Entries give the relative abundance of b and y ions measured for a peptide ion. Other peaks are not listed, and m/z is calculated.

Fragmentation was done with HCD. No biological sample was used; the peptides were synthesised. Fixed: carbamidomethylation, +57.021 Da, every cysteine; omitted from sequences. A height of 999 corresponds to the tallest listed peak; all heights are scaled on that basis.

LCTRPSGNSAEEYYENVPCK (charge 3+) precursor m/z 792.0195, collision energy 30
• 147.11 (97) "y1"
• 274.12 (46) "b2"
• 307.14 (107) "y2"
• 404.20 (999) "y3"
• 443.71 (29) "b8^2"
• 487.23 (99) "b9^2"
• 503.26 (80) "y4"
• 522.75 (73) "b10^2"
• 531.27 (70) "b4"
• 587.27 (92) "b11^2"
• 617.31 (111) "y5"
• 651.79 (105) "b12^2"
• 733.32 (58) "b13^2"
• 746.35 (192) "y6"
• 886.42 (81) "b8"
• 909.41 (236) "y7"
• 973.45 (74) "b9"
• 985.93 (28) "b17^2"
• 1044.49 (106) "b10"
• 1072.48 (117) "y8"
• 1173.53 (105) "b11"
• 1201.52 (63) "y9"
• 1302.57 (142) "b12"
• 1330.56 (44) "y10"
• 1465.64 (28) "b13"

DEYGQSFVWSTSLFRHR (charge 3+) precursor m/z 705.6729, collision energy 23
• 175.12 (30) "y1"
• 245.08 (634) "b2"
• 408.14 (137) "b3"
• 458.76 (16) "y7^2"
• 465.16 (47) "b4"
• 502.28 (42) "y8^2"
• 593.22 (40) "b5"
• 595.31 (115) "y9^2"
• 644.85 (121) "y10^2"
• 718.38 (205) "y11^2"
• 761.90 (507) "y12^2"
• 825.93 (225) "y13^2"
• 854.44 (999) "y14^2"
• 935.97 (846) "y15^2"

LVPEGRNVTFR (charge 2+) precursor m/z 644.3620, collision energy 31
• 175.12 (540) "y1"
• 213.16 (140) "b2"
• 425.24 (443) "y7^2"
• 538.29 (999) "y9^2"
• 587.82 (109) "y10^2"
• 636.35 (110) "y5"
• 1075.56 (141) "y9"
• 1113.61 (209) "b10"